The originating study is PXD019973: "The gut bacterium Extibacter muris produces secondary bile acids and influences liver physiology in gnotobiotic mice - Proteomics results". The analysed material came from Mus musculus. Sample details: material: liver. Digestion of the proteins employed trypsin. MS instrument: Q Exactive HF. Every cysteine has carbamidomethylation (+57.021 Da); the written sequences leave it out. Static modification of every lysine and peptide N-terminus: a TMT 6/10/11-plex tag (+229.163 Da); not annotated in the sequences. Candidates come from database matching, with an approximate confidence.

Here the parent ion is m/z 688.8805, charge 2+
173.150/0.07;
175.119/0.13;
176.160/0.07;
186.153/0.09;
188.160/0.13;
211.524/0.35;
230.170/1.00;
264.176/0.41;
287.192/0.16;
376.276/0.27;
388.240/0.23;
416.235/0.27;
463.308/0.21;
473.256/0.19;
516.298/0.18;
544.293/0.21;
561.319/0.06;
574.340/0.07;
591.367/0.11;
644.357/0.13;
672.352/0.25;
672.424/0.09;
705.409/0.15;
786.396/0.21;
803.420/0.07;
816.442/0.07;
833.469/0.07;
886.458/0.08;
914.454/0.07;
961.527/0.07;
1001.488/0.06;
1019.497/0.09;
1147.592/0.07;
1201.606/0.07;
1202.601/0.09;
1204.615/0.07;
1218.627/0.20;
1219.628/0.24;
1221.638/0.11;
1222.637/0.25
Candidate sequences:
1. GEGAQNQSK	high, 99%
Calculated monoisotopic mass: 1375.7461 Da | Cleavages seen: 8 of 8 | Organism: Mus musculus | Order not shown by the fragments: none
Matched peaks:
whole tag	230.170
b2	416.235
y1	376.276
b5	672.352
a2	388.240
y2	463.308
b6	786.396
b4	544.293
b3	473.256
a4	516.298
b1	287.192
y4	705.409
a5	644.357
y3	591.367
a7	886.458
b7	914.454
y3-NH3	574.340
y5	833.469
y7	961.527
y5-NH3	816.442
b8	1001.488